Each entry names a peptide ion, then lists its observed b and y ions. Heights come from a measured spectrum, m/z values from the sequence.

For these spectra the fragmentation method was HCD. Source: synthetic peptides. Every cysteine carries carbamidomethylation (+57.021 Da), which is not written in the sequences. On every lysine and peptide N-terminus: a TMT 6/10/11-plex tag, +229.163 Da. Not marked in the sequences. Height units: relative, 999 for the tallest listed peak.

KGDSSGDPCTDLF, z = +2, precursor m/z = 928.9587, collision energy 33
553.298   999 [b_7^2]
789.877   529 [b_11^2]
1105.589   190 [b_7]
681.840   70 [b_9^2]
759.477   70 [b_3]
752.328   60 [y_6]
846.419   60 [b_12^2]
587.428   30 [b_1]
601.825   30 [b_8^2]
732.364   30 [b_10^2]
279.170   20 [y_2]
495.785   20 [b_6^2]
166.086   10 [y_1]
933.541   10 [b_5]
990.562   10 [b_6]

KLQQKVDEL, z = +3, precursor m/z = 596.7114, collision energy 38
414.789   999 [b_3^2]
294.218   832 [b_1^2]
350.760   583 [b_2^2]
478.818   500 [b_4^2]
832.498   416 [y_5]
587.428   333 [b_1]
657.447   250 [b_5^2]
960.556   250 [y_6]
1201.699   250 [y_8]
764.495   167 [b_7^2]
828.571   83 [b_3]
1088.615   83 [y_7]

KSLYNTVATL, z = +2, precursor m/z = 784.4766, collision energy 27
668.405   999 [b_8^2]
632.887   799 [b_7^2]
718.929   589 [b_9^2]
583.353   340 [b_6^2]
233.150   80 [y_2]
532.829   60 [b_5^2]
304.187   20 [y_3]
587.428   20 [b_1]
1165.698   20 [b_6]
1264.767   20 [b_7]
1335.804   20 [b_8]
787.544   10 [b_3]
950.608   10 [b_4]
1064.651   10 [b_5]

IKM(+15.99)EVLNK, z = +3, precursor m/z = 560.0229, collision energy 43
490.319   999 [y_2]
376.276   844 [y_1]
603.403   810 [y_3]
343.254   672 [b_1]
350.760   465 [b_2^2]
702.471   396 [y_4]
488.799   224 [b_4^2]
831.514   190 [y_5]
424.277   52 [b_3^2]

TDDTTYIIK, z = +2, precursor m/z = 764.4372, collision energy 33
561.272   999 [b_3]
376.276   989 [y_1]
489.360   559 [y_2]
446.245   529 [b_2]
1039.515   420 [b_7]
967.603   410 [y_6]
926.430   380 [b_6]
602.444   290 [y_3]
763.367   280 [b_5]
1152.599   250 [b_8]
765.507   200 [y_4]
331.218   180 [b_1]
1082.630   180 [y_7]
662.319   150 [b_4]
866.555   130 [y_5]
1197.656   90 [y_8]

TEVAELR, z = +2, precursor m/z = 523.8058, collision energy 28
288.203   999 [y_2]
759.409   240 [b_5]
175.119   180 [y_1]
460.260   40 [b_2]
331.218   30 [b_1]
630.366   30 [b_4]
872.493   30 [b_6]
559.329   20 [b_3]
587.351   20 [y_5]
716.394   10 [y_6]

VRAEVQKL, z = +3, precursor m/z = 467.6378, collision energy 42
489.360   999 [y_2]
343.213   949 [b_4^2]
617.418   562 [y_3]
243.174   524 [b_2^2]
456.777   312 [b_6^2]
685.419   312 [b_4]
912.546   312 [b_6]
716.487   237 [y_4]
132.102   162 [y_1]
784.488   150 [b_5]
916.567   125 [y_6]
392.748   87 [b_5^2]
485.340   62 [b_2]
536.837   62 [y_7^2]
278.692   50 [b_3^2]
845.529   50 [y_5]

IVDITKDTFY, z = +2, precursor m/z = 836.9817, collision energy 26
622.387   999 [b_7^2]
746.445   729 [b_9^2]
557.350   529 [b_3]
672.911   330 [b_8^2]
1116.614   310 [y_7]
343.254   300 [b_1]
1330.709   250 [y_9]
442.323   170 [b_2]
564.873   150 [b_6^2]
1231.641   140 [y_8]
1003.530   110 [y_6]
670.434   100 [b_4]
771.481   60 [b_5]
902.482   60 [y_5]
329.150   10 [y_2]

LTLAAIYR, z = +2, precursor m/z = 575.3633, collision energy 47
628.423   999 [b_4]
175.119   979 [y_1]
557.386   589 [b_3]
699.460   589 [b_5]
444.302   470 [b_2]
343.254   410 [b_1]
338.182   190 [y_2]
807.472   120 [y_7]
593.341   90 [y_5]
706.425   80 [y_6]
522.303   70 [y_4]
451.266   60 [y_3]
812.544   40 [b_6]

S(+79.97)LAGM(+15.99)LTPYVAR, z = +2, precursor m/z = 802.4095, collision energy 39
175.119   999 [y_1]
605.341   929 [y_5]
397.169   440 [b_1]
819.472   300 [y_7]
246.156   170 [y_2]
706.388   170 [y_6]
638.311   140 [b_4]
581.290   110 [b_3]
345.224   80 [y_3]
510.253   50 [b_2]
785.347   50 [b_5]
508.288   40 [y_4]

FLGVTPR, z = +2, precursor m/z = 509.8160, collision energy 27
747.460   999 [b_5]
646.413   457 [b_4]
377.239   446 [b_1]
642.393   351 [y_6]
490.323   340 [b_2]
529.309   340 [y_5]
175.119   266 [y_1]
272.172   213 [y_2]
547.344   159 [b_3]
373.219   53 [y_3]

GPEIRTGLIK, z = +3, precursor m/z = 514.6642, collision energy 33
513.287   999 [b_3]
376.276   290 [y_1]
489.360   260 [y_2]
391.740   200 [b_5^2]
760.513   140 [y_5]
659.465   120 [y_4]
287.192   90 [b_1]
628.400   80 [y_9^2]
626.371   70 [b_4]
583.858   60 [b_9^2]
527.316   50 [b_8^2]
602.444   50 [y_3]
442.264   40 [b_6^2]
470.774   30 [b_7^2]
458.811   20 [y_6^2]
384.244   10 [b_2]